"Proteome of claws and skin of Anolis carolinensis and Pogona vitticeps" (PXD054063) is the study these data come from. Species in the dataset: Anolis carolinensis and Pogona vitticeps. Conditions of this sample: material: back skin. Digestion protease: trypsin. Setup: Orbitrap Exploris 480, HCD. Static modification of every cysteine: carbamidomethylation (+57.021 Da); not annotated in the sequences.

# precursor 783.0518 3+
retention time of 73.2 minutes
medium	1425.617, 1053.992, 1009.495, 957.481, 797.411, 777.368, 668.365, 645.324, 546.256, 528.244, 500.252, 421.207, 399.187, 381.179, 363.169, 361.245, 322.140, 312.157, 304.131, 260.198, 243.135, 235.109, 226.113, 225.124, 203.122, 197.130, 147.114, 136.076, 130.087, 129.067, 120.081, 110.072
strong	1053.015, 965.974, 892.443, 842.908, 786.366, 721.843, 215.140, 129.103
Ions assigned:
m/z 147.114: y1+
m/z 260.198: y2+
m/z 361.245: y3+
m/z 668.365: y6+
m/z 797.411: y7+
m/z 721.843: y13++
m/z 786.366: y14++
m/z 842.908: y15++
m/z 892.443: y16++
m/z 965.974: y17++
m/z 1009.495: y18++
m/z 1053.015: y19++
m/z 243.135: b2+
m/z 129.103: y1-H2O+
m/z 130.087: y1-NH3+
m/z 225.124: b2-H2O+
m/z 312.157: b3-H2O+
m/z 399.187: b4-H2O+
m/z 546.256: b5-H2O+
m/z 645.324: b6-H2O+
m/z 215.140: a2+
m/z 777.368: parent-NH3+++
m/z 235.109: internal SF
m/z 304.131: internal SSF-H2O
m/z 322.140: internal SSF
m/z 421.207: internal SSFV
m/z 120.081: Imm-F
m/z 136.076: Imm-Y
Putative IDs: {"ELSSFVIESAERSDEGSYTIK": "99%"}
Precursor mass error: +4.6 ppm
Share of listed intensity explained: 82%
Bonds covered: 12 of 20
Stretches of unproven order: E1-L2, S9-D14, G16-Y18